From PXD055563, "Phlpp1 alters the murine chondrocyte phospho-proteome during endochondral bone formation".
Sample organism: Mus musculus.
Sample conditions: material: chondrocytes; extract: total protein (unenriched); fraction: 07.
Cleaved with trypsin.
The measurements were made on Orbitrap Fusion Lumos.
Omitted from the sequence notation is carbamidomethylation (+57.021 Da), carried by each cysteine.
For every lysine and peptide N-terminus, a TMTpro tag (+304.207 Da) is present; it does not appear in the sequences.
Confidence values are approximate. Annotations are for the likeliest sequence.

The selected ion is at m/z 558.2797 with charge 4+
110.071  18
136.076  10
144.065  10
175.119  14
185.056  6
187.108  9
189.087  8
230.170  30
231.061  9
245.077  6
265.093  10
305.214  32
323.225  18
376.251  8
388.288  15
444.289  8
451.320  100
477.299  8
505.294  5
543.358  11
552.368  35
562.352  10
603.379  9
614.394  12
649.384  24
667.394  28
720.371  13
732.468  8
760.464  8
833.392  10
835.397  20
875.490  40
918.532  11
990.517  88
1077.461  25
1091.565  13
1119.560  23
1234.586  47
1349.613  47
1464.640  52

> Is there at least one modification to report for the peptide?
No, nothing to report.

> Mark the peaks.
m/z 451.320: y1
m/z 552.368: y2
m/z 667.394: y3
m/z 760.464: b4
m/z 875.490: b5
m/z 990.517: b6
m/z 1119.560: b7
m/z 1234.586: b8
m/z 1349.613: b9
m/z 1464.640: b10
m/z 649.384: y3-H2O
m/z 543.358: b2-NH3
m/z 614.394: b3-NH3
m/z 732.468: a4
m/z 1091.565: a7
m/z 231.061: int(DD)
m/z 245.077: int(ED)
m/z 305.214: whole tag

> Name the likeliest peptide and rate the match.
{"RVAEDDEDDDVDTK": "confident"}

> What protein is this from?
Prothymosin alpha (Ptma, P26350), residues 90 to 103 (shared; other genes: 1).